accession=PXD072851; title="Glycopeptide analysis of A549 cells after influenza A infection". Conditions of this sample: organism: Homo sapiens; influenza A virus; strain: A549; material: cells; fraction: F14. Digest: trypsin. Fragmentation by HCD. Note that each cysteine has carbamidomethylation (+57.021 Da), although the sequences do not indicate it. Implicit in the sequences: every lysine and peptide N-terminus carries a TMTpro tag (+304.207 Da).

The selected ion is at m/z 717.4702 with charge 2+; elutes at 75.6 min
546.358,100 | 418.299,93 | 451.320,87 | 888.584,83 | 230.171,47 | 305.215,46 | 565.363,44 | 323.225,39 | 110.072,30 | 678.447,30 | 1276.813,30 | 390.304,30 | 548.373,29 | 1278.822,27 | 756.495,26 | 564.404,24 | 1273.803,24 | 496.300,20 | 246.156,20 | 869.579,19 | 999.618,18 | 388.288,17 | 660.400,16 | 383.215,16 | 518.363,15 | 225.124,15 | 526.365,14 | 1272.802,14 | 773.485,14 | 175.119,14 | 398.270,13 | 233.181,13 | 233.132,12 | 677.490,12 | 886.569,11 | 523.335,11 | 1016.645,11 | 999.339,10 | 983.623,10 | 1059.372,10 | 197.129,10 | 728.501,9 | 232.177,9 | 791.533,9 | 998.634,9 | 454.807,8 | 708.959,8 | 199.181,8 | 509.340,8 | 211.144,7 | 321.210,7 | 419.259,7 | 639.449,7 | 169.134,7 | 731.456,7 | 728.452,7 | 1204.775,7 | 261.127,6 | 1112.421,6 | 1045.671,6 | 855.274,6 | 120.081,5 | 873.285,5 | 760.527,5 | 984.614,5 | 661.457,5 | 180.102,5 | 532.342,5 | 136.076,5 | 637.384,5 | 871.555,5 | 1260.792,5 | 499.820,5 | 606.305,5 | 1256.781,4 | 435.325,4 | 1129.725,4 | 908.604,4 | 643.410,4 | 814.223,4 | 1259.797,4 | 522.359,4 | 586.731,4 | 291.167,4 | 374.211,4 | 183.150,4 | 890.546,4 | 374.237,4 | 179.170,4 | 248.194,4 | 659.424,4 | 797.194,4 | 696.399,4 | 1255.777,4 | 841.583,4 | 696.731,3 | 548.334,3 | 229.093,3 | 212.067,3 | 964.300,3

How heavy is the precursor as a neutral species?
Evaluating 2 × (m/z − 1.00728) gives 1432.926 Da.

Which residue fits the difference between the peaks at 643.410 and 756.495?
The gap is 113.085, which matches leucine or isoleucine (L/I), residue mass 113.084.

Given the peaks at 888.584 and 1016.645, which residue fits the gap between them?
The residue mass of glutamine (Q) is 128.059, which matches the gap of 128.061.

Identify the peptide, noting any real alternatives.
  LQPLLNK - secure

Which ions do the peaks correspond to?
451.320 -> y1, 565.363 -> y2, 678.447 -> y3, 791.533 -> y4, 888.584 -> y5, 1016.645 -> y6, 418.299 -> b1, 546.358 -> b2, 643.410 -> b3, 756.495 -> b4, 869.579 -> b5, 983.623 -> b6, 548.334 -> y2-NH3, 871.555 -> y5-NH3, 999.618 -> y6-NH3, 390.304 -> a1, 518.363 -> a2, 728.501 -> a4, 841.583 -> a5, 708.959 -> prec-NH3++, 183.150 -> internal PL-CO, 211.144 -> internal PL, 305.215 -> tag ion

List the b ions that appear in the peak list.
b1, b2, b3, b4, b5 and b6.

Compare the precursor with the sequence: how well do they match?
Calculation gives m/z 717.4704, hence an error of -0.3 ppm.

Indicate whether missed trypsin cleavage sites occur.
No missed sites.

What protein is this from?
Neurofibromin (NF1, P21359, Homo sapiens), residues 2301 to 2307.